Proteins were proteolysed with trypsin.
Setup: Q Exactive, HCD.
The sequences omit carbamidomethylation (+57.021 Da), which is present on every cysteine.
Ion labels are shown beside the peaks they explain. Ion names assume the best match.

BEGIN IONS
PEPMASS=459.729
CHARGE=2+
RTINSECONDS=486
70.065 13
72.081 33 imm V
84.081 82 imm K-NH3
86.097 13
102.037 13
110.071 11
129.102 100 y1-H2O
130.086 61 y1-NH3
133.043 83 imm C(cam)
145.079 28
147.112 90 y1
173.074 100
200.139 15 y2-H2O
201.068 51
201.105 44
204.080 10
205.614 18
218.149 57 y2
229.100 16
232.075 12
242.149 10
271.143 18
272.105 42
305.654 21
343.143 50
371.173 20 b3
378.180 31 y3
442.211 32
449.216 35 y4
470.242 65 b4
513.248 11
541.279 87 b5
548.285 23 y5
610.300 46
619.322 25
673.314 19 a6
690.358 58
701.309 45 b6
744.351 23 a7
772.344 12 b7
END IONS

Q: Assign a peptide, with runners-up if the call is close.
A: NQQVACAK, 0.90

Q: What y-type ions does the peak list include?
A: y1, y2, y3, y4 and y5.

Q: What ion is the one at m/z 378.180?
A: m/z 378.180 = y3; the last 3 residues (CAK), charge 1+.